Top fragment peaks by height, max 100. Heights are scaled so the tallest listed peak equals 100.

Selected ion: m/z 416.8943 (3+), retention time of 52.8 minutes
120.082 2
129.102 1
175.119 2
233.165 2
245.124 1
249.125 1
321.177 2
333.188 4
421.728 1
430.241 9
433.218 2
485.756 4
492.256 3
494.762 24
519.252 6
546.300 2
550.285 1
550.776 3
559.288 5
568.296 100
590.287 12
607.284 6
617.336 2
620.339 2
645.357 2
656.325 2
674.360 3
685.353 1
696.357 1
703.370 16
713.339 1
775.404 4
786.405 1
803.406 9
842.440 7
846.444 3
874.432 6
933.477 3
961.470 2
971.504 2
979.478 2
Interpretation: IFERIAGEASR (confidence 99%)
Elemental formula: C54H89N17O17 | Calculated monoisotopic mass: 1247.6622 Da | Bond coverage: 8 of 10 | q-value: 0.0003 | Neutral mass: 1247.661 Da | Specificity: one end was not made by the enzyme | Residues the ladder does not order: G7-E8, A9-S10
Fragment annotation: {"Imm-F": 120.082, "y1": 175.119, "a2": 233.165, "y2-NH3": 245.124, "y3": 333.188, "y8-NH3(2+)": 421.728, "y8(2+)": 430.241, "int. FER": 433.218, "b9-NH3(2+)": 485.756, "y9(2+)": 494.762, "y5": 519.252, "b4": 546.300, "y10-H2O(2+)": 559.288, "y10(2+)": 568.296, "y6": 590.287, "y7": 703.370, "y8-NH3": 842.440}

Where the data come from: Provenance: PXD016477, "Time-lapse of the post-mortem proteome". Species: Mus musculus. Conditions of this sample: strain: CBB6F1; material: mandible (dentary); genotype: wild type; treatment: post-mortem at 21 °C; time: 24 h post-mortem. Cleavage enzyme: trypsin. Data acquired on Q Exactive.